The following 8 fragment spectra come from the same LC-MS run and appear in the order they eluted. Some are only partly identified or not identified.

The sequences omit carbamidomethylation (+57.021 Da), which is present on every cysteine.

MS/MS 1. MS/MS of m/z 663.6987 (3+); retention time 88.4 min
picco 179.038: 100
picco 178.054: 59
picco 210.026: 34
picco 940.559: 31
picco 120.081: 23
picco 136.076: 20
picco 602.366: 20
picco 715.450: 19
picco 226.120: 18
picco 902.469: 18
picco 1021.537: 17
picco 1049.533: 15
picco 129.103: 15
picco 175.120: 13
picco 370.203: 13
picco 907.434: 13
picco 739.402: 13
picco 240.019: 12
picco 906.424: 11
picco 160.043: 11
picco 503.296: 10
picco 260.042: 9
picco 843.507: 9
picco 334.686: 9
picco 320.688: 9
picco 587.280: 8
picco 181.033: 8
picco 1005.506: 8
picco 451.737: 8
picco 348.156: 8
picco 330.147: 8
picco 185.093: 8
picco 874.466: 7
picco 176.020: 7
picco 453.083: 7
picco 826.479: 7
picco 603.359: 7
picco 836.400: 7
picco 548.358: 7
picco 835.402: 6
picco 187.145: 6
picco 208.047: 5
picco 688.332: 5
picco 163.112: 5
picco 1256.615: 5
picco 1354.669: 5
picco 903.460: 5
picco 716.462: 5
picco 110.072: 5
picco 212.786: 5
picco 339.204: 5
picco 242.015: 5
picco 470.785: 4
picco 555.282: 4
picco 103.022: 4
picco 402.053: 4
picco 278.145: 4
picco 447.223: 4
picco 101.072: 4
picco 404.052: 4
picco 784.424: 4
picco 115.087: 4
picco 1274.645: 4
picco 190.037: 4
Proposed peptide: FRHNIAYFPQIVSVAAR, probability 99%
Molecular formula: C93H141N27O22; Intensity explained: 38%; Source protein: Isochorismatase domain-containing protein 2 (ISOC2, Q96AB3)
Ions assigned: 101.07 = immonium Q, 110.07 = immonium H, 120.08 = immonium F, 136.08 = immonium Y, 175.12 = y(1), 278.15 = b(4)²⁺, 334.69 = b(5)²⁺, 339.20 = int. PQI, 370.20 = b(6)²⁺, 451.74 = b(7)²⁺, 470.79 = y(9)²⁺, 503.30 = y(5), 555.28 = b(4), 602.37 = y(6), 715.45 = y(7), 739.40 = b(6), 826.48 = y(8)-NH3, 843.51 = y(8), 874.47 = a(7), 902.47 = b(7), 940.56 = y(9), 1021.54 = a(8), 1049.53 = b(8), 1274.65 = b(10)

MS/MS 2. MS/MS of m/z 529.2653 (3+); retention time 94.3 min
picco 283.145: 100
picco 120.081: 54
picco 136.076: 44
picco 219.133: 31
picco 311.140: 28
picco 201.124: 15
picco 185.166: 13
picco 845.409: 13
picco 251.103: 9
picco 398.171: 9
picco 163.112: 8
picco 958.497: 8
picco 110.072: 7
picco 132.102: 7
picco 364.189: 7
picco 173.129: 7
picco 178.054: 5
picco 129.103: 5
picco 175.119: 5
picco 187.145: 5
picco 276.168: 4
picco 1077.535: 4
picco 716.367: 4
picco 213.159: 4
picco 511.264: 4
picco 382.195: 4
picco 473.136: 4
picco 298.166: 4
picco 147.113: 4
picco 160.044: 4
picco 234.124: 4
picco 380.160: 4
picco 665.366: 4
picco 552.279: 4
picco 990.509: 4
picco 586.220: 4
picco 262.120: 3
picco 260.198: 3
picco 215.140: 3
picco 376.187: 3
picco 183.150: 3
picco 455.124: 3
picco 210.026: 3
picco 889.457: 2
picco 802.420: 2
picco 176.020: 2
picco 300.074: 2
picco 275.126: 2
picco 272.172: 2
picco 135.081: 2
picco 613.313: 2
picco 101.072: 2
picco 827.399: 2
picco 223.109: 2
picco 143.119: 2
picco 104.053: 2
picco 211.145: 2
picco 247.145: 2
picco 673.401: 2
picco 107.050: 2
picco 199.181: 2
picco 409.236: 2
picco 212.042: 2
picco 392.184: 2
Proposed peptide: VFNFSTSHIFETR via the M+1 peak, probability 90%
Molecular formula: C73H105N19O21; Intensity explained: 18%
Ions assigned: 110.07 = immonium H, 120.08 = immonium F, 175.12 = y(1), 247.15 = b(2), 276.17 = y(2), 552.28 = y(4), 665.37 = y(5), 802.42 = y(6), 889.46 = y(7), 990.51 = y(8), 1077.54 = y(9)

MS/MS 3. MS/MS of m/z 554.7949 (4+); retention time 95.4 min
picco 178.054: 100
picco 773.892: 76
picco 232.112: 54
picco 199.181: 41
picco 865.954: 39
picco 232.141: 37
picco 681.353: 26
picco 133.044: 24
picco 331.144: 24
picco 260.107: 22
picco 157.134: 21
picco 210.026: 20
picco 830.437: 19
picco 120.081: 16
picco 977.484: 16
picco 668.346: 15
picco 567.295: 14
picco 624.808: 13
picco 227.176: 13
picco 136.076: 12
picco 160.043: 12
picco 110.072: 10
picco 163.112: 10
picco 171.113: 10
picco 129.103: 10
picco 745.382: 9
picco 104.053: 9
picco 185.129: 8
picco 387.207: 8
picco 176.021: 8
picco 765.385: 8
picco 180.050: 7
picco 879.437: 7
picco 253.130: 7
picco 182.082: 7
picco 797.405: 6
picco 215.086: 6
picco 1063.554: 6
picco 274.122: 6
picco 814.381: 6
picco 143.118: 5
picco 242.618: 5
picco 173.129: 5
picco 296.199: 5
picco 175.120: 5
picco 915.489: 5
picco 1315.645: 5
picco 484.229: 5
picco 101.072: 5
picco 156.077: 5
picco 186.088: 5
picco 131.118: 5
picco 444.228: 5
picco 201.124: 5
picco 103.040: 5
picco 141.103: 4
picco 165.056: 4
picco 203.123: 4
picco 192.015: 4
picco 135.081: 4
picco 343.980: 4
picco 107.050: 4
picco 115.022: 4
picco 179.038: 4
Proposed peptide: LLCVALGQLDRPPDLAHDGR, probability 99%
Molecular formula: C95H158N30O29S; Intensity explained: 63%; Source protein: Polyamine deacetylase HDAC10 (HDAC10, Q969S8)
Ions assigned: 101.07 = immonium Q, 110.07 = immonium H, 133.04 = immonium C(cam), 143.12 = int. VA-CO, 157.13 = int. AL-CO, 171.11 = int. VA, 175.12 = y(1), 185.13 = int. AL, 186.09 = int. GQ, 199.18 = a(2), 227.18 = b(2), 232.11 = int. CV-CO, 232.14 = y(2), 242.62 = y(4)²⁺, 260.11 = int. CV, 274.12 = int. LC, 331.14 = int. CVA, 387.21 = b(3), 444.23 = int. LCVA, 484.23 = y(4), 567.30 = y(10)²⁺, 624.81 = y(11)²⁺, 668.35 = y(6), 681.35 = y(12)²⁺, 745.38 = y(13)²⁺, 765.39 = y(14)-NH3²⁺, 773.89 = y(14)²⁺, 830.44 = y(15)²⁺, 865.95 = y(16)²⁺, 915.49 = y(17)²⁺, 977.48 = y(9)

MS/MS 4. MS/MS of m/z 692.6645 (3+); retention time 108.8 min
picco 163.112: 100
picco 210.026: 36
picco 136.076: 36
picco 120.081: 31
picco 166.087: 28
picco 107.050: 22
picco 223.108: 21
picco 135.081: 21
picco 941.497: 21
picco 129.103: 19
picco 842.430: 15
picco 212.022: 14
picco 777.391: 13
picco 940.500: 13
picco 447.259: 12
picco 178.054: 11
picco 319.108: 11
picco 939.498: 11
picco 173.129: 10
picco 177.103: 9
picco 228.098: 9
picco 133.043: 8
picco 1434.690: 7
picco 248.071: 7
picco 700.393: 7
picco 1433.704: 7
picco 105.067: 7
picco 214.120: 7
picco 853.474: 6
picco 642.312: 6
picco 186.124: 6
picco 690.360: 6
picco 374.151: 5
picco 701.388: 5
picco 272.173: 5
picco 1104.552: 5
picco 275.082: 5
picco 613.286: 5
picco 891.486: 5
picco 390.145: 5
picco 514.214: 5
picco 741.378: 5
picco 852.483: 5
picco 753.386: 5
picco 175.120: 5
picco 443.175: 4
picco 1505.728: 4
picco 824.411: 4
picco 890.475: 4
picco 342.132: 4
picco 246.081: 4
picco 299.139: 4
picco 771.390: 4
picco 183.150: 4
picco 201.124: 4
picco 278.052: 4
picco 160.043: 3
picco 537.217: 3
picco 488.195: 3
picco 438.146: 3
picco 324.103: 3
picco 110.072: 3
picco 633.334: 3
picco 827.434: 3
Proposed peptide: none found

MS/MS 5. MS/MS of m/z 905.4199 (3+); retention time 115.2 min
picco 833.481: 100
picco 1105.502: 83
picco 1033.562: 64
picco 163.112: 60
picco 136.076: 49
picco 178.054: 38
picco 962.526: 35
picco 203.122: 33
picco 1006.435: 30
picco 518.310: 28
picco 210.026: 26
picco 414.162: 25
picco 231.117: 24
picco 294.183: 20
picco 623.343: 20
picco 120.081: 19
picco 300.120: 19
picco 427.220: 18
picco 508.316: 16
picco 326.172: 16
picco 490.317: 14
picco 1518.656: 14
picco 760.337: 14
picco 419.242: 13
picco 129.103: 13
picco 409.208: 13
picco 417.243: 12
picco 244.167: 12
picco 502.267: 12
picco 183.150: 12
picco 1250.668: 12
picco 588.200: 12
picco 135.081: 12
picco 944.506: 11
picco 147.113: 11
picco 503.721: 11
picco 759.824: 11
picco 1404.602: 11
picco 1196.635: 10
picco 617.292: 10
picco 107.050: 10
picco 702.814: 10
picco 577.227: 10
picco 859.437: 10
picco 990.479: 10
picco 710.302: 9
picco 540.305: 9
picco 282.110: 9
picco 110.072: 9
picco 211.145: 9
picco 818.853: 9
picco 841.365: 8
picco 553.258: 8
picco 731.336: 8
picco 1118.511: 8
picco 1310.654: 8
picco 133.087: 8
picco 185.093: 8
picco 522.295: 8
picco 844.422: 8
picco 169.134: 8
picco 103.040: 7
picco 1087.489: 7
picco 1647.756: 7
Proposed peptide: VPLAHPEDMDPSDNYAEPIDTIFK, probability 90%
Molecular formula: C121H180N28O41S; Intensity explained: 67%; Source protein: Rho GTPase-activating protein 5 (ARHGAP5, Q13017)
Ions assigned: 110.07 = immonium H, 120.08 = immonium F, 129.10 = y(1)-H2O, 136.08 = immonium Y, 147.11 = y(1), 169.13 = a(2), 183.15 = int. PL-CO, 185.09 = int. PS, 211.15 = int. PL, 282.11 = int. DPS-H2O, 294.18 = y(2), 300.12 = int. DPS, 326.17 = int. PID, 414.16 = int. PSDN, 417.24 = y(7)²⁺, 419.24 = int. PLAH, 427.22 = int. PIDT, 490.32 = a(5), 508.32 = y(4), 518.31 = b(5), 540.31 = int. PIDTI, 553.26 = b(10)²⁺, 577.23 = int. PSDNY, 588.20 = int. PEDMD, 623.34 = y(5), 702.81 = b(13)²⁺, 759.82 = b(14)²⁺, 833.48 = y(7), 841.37 = b(15)²⁺, 859.44 = b(8), 944.51 = y(8)-H2O, 962.53 = y(8), 990.48 = b(9), 1033.56 = y(9), 1087.49 = b(10)-H2O, 1105.50 = b(10), 1196.64 = y(10), 1310.65 = y(11), 1404.60 = b(13), 1518.66 = b(14)

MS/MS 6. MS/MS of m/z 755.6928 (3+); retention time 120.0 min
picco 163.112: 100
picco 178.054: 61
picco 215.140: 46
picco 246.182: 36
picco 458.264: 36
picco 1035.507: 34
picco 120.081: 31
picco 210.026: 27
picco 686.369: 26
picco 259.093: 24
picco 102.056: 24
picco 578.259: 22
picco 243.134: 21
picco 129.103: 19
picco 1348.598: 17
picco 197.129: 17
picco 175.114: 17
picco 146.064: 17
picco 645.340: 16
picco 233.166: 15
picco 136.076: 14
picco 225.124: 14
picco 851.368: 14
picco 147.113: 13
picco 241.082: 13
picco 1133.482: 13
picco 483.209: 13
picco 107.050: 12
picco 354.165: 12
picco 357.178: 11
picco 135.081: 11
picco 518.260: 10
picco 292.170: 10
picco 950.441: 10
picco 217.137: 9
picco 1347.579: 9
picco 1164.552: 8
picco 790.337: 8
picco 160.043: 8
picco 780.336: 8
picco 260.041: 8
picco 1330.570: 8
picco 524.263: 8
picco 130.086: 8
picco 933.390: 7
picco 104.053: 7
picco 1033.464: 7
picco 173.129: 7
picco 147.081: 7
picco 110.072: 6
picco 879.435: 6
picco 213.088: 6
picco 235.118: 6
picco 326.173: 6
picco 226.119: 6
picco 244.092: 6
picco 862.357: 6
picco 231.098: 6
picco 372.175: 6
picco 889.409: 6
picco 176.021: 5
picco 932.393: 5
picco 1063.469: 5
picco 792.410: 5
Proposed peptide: ELEEMIENLEPHIDDPDVK, probability 90%
Molecular formula: C97H153N23O37S; Intensity explained: 35%; Source protein: Serine/threonine-protein phosphatase 4 regulatory subunit 1 (PPP4R1, Q8TF05)
Ions assigned: 102.06 = a(1), 104.05 = immonium M, 110.07 = immonium H, 129.10 = y(1)-H2O, 130.09 = y(1)-NH3, 147.11 = y(1), 215.14 = a(2), 225.12 = b(2)-H2O, 243.13 = b(2), 246.18 = y(2), 354.17 = b(3)-H2O, 357.18 = int. IEN, 372.18 = b(3), 458.26 = y(4), 483.21 = b(4)-H2O, 518.26 = y(9)²⁺, 578.26 = int. PHIDD, 1035.51 = y(9), 1164.55 = y(10)

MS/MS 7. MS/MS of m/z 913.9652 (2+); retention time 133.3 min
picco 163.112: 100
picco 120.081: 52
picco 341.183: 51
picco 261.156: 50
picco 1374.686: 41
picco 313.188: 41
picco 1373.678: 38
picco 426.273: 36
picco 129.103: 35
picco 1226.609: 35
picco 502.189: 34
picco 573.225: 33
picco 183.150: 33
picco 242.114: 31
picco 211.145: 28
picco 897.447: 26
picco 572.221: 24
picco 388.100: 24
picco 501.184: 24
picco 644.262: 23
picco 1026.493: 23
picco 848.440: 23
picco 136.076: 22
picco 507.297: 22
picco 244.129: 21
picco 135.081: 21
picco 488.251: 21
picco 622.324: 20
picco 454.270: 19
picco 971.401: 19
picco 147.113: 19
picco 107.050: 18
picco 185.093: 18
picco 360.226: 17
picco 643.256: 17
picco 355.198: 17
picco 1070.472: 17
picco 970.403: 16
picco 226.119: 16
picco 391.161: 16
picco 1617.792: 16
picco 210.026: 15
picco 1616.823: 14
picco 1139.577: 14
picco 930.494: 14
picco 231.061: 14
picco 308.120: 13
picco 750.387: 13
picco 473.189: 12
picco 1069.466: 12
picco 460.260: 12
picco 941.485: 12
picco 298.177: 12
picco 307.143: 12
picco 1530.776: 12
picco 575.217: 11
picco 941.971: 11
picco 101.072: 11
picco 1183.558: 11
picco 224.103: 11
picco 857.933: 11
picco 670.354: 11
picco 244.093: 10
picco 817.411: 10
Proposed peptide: LPSGVFSLEFQDFVNK, probability 90%
Molecular formula: C86H127N19O25; Intensity explained: 52%; Source protein: Dual specificity mitogen-activated protein kinase kinase 1 (MAP2K1, Q02750)
Ions assigned: 101.07 = immonium Q, 120.08 = immonium F, 129.10 = y(1)-H2O, 147.11 = y(1), 183.15 = a(2), 211.15 = b(2), 224.10 = int. PSG-H2O, 242.11 = int. PSG, 244.13 = y(2)-NH3, 261.16 = y(2), 298.18 = b(3), 341.18 = int. PSGV, 355.20 = b(4), 360.23 = y(3), 391.16 = int. FQD, 426.27 = a(5), 454.27 = b(5), 488.25 = int. PSGVF, 507.30 = y(4), 622.32 = y(5), 670.35 = b(7)-H2O, 750.39 = y(6), 897.45 = y(7), 930.49 = b(9), 1026.49 = y(8), 1139.58 = y(9), 1226.61 = y(10), 1373.68 = y(11), 1374.69 = y(11)+i, 1616.82 = y(14)

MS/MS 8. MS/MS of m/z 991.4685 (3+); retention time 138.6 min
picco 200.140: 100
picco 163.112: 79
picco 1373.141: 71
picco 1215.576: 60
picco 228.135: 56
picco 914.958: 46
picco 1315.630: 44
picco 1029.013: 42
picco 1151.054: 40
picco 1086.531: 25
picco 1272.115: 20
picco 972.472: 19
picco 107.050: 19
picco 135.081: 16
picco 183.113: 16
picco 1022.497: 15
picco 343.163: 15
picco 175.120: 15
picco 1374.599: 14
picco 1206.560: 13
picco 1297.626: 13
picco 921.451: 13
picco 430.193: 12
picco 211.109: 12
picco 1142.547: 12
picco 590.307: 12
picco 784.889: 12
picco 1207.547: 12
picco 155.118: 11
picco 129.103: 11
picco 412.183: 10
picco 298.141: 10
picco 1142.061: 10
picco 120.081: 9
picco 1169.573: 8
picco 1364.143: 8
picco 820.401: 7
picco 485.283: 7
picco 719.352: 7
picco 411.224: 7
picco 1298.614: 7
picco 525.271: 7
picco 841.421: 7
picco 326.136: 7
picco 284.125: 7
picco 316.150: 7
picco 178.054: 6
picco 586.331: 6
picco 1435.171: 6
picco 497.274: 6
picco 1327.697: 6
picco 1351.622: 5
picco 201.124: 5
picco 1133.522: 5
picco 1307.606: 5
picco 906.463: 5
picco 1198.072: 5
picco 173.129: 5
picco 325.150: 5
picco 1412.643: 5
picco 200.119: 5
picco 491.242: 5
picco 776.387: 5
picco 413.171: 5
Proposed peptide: NLDSLEEDLDFLRDQFTTTEVNMAR, probability 99%
Molecular formula: C126H198N34O47S; Intensity explained: 76%; Source protein: Prefoldin subunit 3 (VBP1, P61758)
Ions assigned: 120.08 = immonium F, 173.13 = int. SL-CO, 175.12 = y(1), 183.11 = int. SL-H2O, 200.14 = a(2), 201.12 = int. SL, 211.11 = b(2)-NH3, 228.14 = b(2), 298.14 = int. LDS-H2O, 316.15 = int. LDS, 325.15 = b(3)-H2O, 326.14 = b(3)-NH3, 343.16 = b(3), 412.18 = b(4)-H2O, 413.17 = b(4)-NH3, 430.19 = b(4), 491.24 = y(4), 525.27 = b(5)-H2O, 590.31 = y(5), 719.35 = y(6), 784.89 = y(13)²⁺, 820.40 = y(7), 841.42 = y(14)²⁺, 914.96 = y(15)²⁺, 921.45 = y(8), 972.47 = y(16)²⁺, 1022.50 = y(9), 1029.01 = y(17)²⁺, 1086.53 = y(18)²⁺, 1142.55 = y(19)-NH3²⁺, 1151.05 = y(19)²⁺, 1169.57 = y(10), 1206.56 = y(20)-H2O²⁺, 1215.58 = y(20)²⁺, 1272.12 = y(21)²⁺, 1297.63 = y(11), 1298.61 = b(22)²⁺, 1315.63 = y(22)²⁺, 1364.14 = b(23)²⁺, 1373.14 = y(23)²⁺, 1412.64 = y(12)

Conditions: The material is from Homo sapiens. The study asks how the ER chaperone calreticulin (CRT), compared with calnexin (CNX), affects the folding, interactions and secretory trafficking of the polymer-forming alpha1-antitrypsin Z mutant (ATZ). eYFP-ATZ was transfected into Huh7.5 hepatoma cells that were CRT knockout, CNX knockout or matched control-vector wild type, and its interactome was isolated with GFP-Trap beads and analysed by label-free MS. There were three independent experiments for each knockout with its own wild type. Conditions of this sample: strain: Huh7.5; material: hepatoma cells; treatment: transfected with eYFP-ATZ; extract: GFP-Trap pull-down of eYFP-ATZ. Digested with trypsin. Precursor fragmentation: HCD.